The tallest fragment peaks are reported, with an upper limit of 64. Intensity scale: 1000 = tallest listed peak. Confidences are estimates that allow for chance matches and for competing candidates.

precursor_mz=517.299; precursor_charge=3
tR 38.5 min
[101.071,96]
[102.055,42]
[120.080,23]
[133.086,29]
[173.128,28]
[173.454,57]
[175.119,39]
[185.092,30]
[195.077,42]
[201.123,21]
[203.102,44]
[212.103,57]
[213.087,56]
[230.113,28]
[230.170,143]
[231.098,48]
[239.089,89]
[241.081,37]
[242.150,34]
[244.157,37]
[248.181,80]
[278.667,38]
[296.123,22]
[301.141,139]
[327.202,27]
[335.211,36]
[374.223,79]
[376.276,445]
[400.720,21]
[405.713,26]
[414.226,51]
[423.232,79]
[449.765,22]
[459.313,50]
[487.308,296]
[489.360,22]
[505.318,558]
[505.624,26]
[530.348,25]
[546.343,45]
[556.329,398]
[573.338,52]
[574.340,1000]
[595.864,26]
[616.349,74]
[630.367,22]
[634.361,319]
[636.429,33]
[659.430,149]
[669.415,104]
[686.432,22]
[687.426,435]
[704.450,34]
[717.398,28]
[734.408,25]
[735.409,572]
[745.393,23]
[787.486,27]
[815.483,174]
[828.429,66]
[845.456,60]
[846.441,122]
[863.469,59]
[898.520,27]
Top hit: [TMT6plex]-GSISIQTEEK[TMT6plex], probability 0.99
Mods: a TMT 6/10/11-plex tag on the N-terminus and a TMT 6/10/11-plex tag on K10
Molecular formula: C61[13C]8H118N14[15N]2O23
Theoretical neutral mass: 1548.8765 Da
Bond coverage: 8 of 9
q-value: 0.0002
Source protein: Semenogelin-2 (SEMG2, Q02383)
Species: Homo sapiens
Observed mass: 1548.875 Da
Order not shown by the fragments: G1-S2
Annotation: y1 (376.276), y2 (505.318), y3 (634.361), y4 (735.409), y5 (863.469), b2 (374.223), b3 (487.308), b4 (574.340), b5 (687.426), b6 (815.483), y2-H2O++ (244.157), y3-H2O (616.349), y4-H2O (717.398), y5-H2O (845.456), y5-NH3 (846.441), y5-H2O++ (423.232), b4-H2O (556.329), b5-H2O (669.415), b7-H2O (898.520), a3 (459.313), a4 (546.343), a5 (659.430), a6 (787.486), SI-CO internal (173.128), SI internal (201.123), TE-CO internal (203.102), QT-H2O internal (212.103), TE-H2O internal (213.087), QT internal (230.113), TE internal (231.098), IQ internal (242.150), Q immonium (101.071), E immonium (102.055), tag ion (230.170)

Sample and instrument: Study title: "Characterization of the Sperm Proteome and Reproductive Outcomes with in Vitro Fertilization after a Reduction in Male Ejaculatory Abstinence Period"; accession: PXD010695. The biological material was derived from Homo sapiens. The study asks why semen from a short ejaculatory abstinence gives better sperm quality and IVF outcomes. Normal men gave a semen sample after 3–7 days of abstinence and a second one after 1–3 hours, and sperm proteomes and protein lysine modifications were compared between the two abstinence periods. For digestion, trypsin was used. Precursors were fragmented using HCD; instrument: Orbitrap Fusion.